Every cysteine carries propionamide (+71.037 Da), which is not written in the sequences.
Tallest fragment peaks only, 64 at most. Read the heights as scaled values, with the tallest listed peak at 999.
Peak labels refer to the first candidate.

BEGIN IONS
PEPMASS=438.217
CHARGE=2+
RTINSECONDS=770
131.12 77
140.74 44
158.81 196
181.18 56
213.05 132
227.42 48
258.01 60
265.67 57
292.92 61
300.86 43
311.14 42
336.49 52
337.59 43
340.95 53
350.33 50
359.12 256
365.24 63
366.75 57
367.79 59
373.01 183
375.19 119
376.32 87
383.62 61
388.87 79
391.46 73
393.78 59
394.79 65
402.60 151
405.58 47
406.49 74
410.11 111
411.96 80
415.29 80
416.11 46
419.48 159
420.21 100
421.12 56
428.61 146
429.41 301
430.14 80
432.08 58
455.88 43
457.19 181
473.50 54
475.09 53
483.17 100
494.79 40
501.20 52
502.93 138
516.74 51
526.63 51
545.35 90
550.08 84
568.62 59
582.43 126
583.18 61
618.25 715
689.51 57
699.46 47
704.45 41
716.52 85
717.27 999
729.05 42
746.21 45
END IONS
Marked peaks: 375.19 (y3) | 618.25 (y6) | 717.27 (y7) | 359.12 (y7 2+) | 158.81 (b2) | 258.01 (b3) | 373.01 (b4) | 430.14 (b5) | 501.20 (b6) | 411.96 (b5-H2O) | 483.17 (b6-H2O) | 131.12 (a2) | 429.41 (precursor-H2O 2+)
Sequences that fit: {"SAVDGAPMK": "secure"}
Mods: none
Explained intensity: 47%
Protein match: inorganic diphosphatase (Defa_15280, A0ABQ0E8F7)
Protein positions: 187-195
Species: Desulfovibrio falkowii
Measured neutral mass: 874.419 Da

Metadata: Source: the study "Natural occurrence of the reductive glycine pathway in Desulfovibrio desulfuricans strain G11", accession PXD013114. Organism of origin: Desulfovibrio falkowii. Digestion of the proteins employed trypsin. The peptide ions were fragmented by CID; the mass spectrometer was LTQ Orbitrap. Fragment masses are of low resolution, good to about 0.5 m/z.